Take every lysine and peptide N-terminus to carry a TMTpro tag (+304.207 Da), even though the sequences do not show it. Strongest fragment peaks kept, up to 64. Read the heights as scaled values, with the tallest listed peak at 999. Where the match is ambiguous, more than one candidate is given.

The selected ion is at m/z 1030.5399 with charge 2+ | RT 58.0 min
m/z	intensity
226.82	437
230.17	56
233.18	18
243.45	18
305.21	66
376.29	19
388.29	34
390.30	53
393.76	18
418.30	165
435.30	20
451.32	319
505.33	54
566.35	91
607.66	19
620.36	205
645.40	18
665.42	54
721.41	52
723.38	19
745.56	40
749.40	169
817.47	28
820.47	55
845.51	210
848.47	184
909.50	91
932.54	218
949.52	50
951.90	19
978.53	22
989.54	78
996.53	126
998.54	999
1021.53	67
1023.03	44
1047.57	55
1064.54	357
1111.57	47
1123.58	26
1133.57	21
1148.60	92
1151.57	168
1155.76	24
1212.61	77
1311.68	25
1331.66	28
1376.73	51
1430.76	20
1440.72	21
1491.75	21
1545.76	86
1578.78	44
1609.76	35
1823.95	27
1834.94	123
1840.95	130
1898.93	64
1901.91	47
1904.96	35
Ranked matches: {"LSDEVTDSPM[Oxidation]VDK": "high"}
PTMs: oxidation on M10; Calculated monoisotopic mass: 2059.0640 Da; Error: +0.6 ppm; Matched intensity: 74%; Backbone bonds with an ion: 11 of 12; Neutral mass: 2059.065 Da; Order not shown by the fragments: P9-M10
Peak identities: {"451.32": "y(1)", "566.35": "y(2)", "665.42": "y(3)", "909.50": "y(5)", "996.53": "y(6)", "1111.57": "y(7)", "1212.61": "y(8)", "1311.68": "y(9)", "1440.72": "y(10)", "418.30": "b(1)", "505.33": "b(2)", "620.36": "b(3)", "749.40": "b(4)", "848.47": "b(5)", "949.52": "b(6)", "1064.54": "b(7)", "1151.57": "b(8)", "1609.76": "b(12)", "845.51": "y(5)-CH4SO", "932.54": "y(6)-CH4SO", "978.53": "y(6)-H2O", "1047.57": "y(7)-CH4SO", "1376.73": "y(10)-CH4SO", "1491.75": "y(11)-CH4SO", "1578.78": "y(12)-CH4SO", "1133.57": "b(8)-H2O", "1545.76": "b(12)-CH4SO", "390.30": "a(1)", "721.41": "a(4)", "820.47": "a(5)", "1123.58": "a(8)", "998.54": "prec-CH4SO²⁺", "1021.53": "prec-H2O²⁺", "305.21": "tag ion"}

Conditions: Protein cleavage by trypsin. The instrument in this experiment was Orbitrap Fusion Lumos.